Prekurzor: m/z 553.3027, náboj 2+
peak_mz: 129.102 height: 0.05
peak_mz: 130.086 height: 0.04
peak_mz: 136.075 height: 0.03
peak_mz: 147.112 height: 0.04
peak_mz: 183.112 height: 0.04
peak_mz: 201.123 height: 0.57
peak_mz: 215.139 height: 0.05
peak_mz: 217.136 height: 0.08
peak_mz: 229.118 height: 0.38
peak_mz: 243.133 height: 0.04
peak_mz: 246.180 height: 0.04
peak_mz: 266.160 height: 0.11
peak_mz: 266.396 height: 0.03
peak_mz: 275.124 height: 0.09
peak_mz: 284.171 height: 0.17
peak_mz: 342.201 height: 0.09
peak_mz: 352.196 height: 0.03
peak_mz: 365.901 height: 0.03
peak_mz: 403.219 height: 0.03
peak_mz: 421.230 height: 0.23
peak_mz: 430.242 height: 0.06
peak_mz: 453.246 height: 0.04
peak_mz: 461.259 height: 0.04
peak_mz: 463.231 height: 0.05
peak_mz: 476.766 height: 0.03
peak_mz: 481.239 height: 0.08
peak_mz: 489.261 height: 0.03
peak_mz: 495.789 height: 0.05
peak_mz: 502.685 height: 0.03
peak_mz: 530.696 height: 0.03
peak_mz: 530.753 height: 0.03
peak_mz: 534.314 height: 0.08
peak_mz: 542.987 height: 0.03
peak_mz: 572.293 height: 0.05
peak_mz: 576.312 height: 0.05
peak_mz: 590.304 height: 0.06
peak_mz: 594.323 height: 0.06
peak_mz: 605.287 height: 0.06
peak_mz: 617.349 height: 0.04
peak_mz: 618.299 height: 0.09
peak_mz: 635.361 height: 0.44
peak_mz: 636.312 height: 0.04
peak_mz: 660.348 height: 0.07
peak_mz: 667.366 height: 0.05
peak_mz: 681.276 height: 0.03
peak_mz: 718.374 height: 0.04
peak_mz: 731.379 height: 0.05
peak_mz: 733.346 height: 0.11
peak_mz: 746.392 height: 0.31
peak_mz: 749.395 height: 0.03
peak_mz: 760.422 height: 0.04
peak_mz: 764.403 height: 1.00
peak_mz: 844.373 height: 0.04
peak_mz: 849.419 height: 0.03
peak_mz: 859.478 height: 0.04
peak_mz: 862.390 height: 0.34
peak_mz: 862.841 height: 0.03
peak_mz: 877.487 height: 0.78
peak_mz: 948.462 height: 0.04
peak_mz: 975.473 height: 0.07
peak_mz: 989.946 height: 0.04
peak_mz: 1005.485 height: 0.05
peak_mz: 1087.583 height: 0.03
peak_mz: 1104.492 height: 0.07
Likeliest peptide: DLIETIHHK [0.99]
Calculated monoisotopic mass: 1104.5928 Da
Mass error: -1.7 ppm
Matched intensity: 71%
Backbone bonds with an ion: 8 of 8
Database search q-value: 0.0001
Protein match: HTH-type transcriptional regulator SarS (sarS, Q7A2Y8)
Location: 179-187
Taxon: Staphylococcus aureus
Measured neutral mass: 1104.591 Da
Peak labels: {"y1-H2O": 129.102, "y1-NH3": 130.086, "y1": 147.112, "a2": 201.123, "internal TI": 215.139, "b2": 229.118, "internal IE": 243.133, "y2-H2O": 266.160, "internal HH": 275.124, "y2": 284.171, "b3": 342.201, "internal TIH": 352.196, "y3-H2O": 403.219, "y3": 421.230, "y7-H2O++": 430.242, "internal ETIH": 481.239, "y8++": 495.789, "y4": 534.314, "b5": 572.293, "y5-H2O": 617.349, "y5": 635.361, "b6-H2O": 667.366, "y6-H2O": 746.392, "y6": 764.403, "y7-H2O": 859.478, "y7": 877.487}

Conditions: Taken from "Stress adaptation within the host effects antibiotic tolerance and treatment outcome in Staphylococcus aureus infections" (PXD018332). The sample comes from Staphylococcus aureus. The study asks how host-mediated stress (acidic pH, neutrophils, murine abscesses) and antibiotic treatment promote antibiotic-tolerant persisters in Staphylococcus aureus. Proteomics of insoluble protein fractions was used to link protein aggregation with dormancy and regrowth. Insoluble protein fraction digested with trypsin by microwave-assisted digestion (60°C, 30 min), dried, dissolved in 0.1% formic acid; nanoAcquity UPLC coupled to Q Exactive, HCD fragmentation. Conditions of this sample: extract: insoluble protein fraction, trypsin digest. Proteolytic enzyme: trypsin. The mass spectrometer used for acquisition was Q Exactive.